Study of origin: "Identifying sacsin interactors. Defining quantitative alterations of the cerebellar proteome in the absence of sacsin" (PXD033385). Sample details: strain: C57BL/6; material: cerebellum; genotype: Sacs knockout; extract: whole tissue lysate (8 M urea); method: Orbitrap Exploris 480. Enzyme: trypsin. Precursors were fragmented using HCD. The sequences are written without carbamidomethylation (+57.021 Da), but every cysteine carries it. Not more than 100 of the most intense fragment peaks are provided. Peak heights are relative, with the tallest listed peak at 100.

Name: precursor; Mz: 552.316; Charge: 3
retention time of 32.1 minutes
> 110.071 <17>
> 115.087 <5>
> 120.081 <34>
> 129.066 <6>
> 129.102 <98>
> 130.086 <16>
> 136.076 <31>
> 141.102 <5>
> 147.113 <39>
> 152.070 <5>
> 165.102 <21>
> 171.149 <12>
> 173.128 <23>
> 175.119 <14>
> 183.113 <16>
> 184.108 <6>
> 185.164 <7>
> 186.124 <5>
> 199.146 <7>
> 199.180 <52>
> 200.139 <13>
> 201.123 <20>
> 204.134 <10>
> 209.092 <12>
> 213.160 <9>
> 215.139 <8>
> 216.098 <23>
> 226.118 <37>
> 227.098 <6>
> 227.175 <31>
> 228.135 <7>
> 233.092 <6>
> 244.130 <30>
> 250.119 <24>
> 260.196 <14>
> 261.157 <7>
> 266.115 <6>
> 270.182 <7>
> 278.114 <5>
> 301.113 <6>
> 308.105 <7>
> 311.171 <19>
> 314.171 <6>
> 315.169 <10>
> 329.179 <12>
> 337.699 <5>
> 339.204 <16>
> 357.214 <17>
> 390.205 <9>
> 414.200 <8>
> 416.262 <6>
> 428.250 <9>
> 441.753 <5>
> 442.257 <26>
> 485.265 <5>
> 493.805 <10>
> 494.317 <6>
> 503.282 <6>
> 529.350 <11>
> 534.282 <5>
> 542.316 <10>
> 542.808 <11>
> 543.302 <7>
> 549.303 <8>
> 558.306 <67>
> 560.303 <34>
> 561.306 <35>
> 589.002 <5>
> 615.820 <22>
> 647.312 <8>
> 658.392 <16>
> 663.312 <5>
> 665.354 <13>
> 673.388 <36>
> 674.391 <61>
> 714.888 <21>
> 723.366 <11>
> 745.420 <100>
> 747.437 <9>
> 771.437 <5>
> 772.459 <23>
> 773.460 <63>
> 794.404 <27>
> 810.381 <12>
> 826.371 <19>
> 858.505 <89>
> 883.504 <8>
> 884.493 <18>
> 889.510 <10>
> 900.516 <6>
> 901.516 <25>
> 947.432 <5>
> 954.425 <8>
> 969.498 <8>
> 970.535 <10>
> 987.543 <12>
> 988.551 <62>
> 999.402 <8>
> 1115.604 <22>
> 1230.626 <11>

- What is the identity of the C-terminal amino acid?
  Lysine, K.

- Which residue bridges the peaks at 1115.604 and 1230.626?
  The distance between the peaks is 115.022, which fits the residue mass of aspartate (D), 115.027.

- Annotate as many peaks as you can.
  y1-H2O at 129.102; y9²⁺ at 558.306; a2 at 199.180; y1 at 147.113; b2 at 227.175; y10²⁺ at 615.820; y9 at 1115.604; y12²⁺ at 714.888; y1-NH3 at 130.086; y11²⁺ at 665.354; y10 at 1230.626; y7 at 889.510; y9-H2O²⁺ at 549.303; y13²⁺ at 771.437

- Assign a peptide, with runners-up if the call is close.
  #1 LLVVDPETDERLKK, 99%
Likely interfering peptide: ISQVLGNEIK, 2+, precursor 550.82. Ions: b2 at 201.123; y2 at 260.196; b3 at 329.179; b4 at 428.250; y4 at 503.282; y5 at 560.303; y6 at 673.388; y7 at 772.459; y8 at 900.516; y9 at 987.543